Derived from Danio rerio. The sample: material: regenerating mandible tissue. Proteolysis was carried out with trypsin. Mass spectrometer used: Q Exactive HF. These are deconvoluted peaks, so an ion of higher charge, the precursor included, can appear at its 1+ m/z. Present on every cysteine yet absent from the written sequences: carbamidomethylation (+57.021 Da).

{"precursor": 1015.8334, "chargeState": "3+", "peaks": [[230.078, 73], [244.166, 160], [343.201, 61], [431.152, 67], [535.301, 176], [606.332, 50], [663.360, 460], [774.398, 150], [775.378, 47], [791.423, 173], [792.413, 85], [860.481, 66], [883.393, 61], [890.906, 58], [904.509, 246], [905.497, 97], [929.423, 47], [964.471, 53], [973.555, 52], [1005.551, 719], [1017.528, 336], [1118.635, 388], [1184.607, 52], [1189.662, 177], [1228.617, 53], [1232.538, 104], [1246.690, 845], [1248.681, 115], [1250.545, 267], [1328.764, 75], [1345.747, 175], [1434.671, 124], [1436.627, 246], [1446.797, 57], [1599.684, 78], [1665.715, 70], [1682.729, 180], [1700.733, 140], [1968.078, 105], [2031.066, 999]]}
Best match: DNNSFTLSHSFWYTVGALTLQGAGPHPK
Conf.: 99%
Mods: none; Calculated mass: 3044.4781 Da; Precursor mass error: +0.1 ppm; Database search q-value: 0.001; From protein: Glutamate receptor (si:ch211-251b21.1, B8JLR6); Position in protein: 179-206; Species: Danio rerio
Peak annotations: b2+ = 230.08, y2+ = 244.17, b4+ = 431.15, y5+ = 535.30, y6+ = 606.33, y7+ = 663.36, y8-NH3+ = 774.40, y8+ = 791.42, y9+ = 904.51, y10+ = 1005.55, y11+ = 1118.64, y12+ = 1189.66, b11-H2O+ = 1232.54, y13+ = 1246.69, b11+ = 1250.55, y14+ = 1345.75, b12+ = 1436.63, y15+ = 1446.80, b13+ = 1599.68, b14-H2O+ = 1682.73, b14+ = 1700.73